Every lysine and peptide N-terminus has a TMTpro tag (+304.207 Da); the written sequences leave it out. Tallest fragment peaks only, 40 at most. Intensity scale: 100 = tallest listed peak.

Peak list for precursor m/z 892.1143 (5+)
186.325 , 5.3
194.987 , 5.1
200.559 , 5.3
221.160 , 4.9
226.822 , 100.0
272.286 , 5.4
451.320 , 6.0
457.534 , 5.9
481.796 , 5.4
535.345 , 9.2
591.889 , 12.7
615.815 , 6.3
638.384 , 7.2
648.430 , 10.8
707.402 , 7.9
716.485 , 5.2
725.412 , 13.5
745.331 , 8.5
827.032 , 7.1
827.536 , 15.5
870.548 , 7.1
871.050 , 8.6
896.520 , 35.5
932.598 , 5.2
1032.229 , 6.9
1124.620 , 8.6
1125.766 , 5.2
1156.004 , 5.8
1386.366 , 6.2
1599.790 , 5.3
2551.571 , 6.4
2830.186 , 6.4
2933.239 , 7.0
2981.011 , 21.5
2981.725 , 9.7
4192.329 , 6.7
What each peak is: 451.320 (y1+); 535.345 (y4++); 591.889 (y5++); 638.384 (b3+); 648.430 (y6++); 707.402 (b4-H2O+); 725.412 (b4+); 827.032 (y9++); 870.548 (y10++); 871.050 (y10++ M+1); 896.520 (b10++)
Peptide: GYLSPYFINKPETGAVELESPFILLADKK
Probability: 90%
Other contenders: none
Calculated mass: 4455.5452 Da | Precursor mass error: -2.2 ppm | Cleavages seen: 9 of 28 | Observed mass: 4455.535 Da | Order taken from the database: G1-L3, P5-K10, P11-E19, P21-I23, A26-K28

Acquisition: Peptides were generated by digestion with trypsin. Spectrometer: Orbitrap Fusion Lumos.